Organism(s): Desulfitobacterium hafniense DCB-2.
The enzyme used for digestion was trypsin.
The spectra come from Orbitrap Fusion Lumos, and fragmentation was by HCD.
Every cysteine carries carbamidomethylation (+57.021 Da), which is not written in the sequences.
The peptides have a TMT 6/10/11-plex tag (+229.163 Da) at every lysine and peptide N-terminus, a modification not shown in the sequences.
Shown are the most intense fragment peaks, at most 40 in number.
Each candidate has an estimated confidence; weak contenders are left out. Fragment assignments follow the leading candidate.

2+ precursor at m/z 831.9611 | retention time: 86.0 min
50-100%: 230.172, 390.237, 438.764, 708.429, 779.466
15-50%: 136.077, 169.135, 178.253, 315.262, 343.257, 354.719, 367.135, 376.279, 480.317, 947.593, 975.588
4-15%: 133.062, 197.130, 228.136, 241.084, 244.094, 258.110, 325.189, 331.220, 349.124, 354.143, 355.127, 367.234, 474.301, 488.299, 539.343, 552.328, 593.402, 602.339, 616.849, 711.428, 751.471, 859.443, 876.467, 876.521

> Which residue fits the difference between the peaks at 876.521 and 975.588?
The gap equals 99.067 and corresponds to valine (V), which has a residue mass of 99.068.

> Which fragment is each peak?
[(708.429, "b(4)"), (779.466, "b(5)"), (438.764, "b(6)^2+"), (230.172, "tag ion"), (480.317, "b(2)"), (975.588, "b(7)"), (343.257, "b(1)"), (169.135, "PV-CO internal"), (947.593, "a(7)"), (315.262, "a(1)"), (593.402, "b(3)"), (325.189, "PVQ internal"), (876.521, "b(6)"), (751.471, "a(5)"), (197.130, "PV internal"), (258.110, "QE internal"), (488.299, "b(7)^2+"), (552.328, "b(8)^2+"), (244.094, "EN internal"), (133.062, "y(1)"), (616.849, "b(9)^2+"), (228.136, "VQ internal")]

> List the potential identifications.
IHLDAPVQENLAN 99%

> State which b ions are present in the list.
b1, b2, b3, b4, b5, b6, b7, b8 and b9.

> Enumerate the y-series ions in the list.
y1.

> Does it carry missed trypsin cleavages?
No, none.

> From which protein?
Fructose-1,6-bisphosphatase (Dhaf_4837, B8FZ80), residues 139 to 151.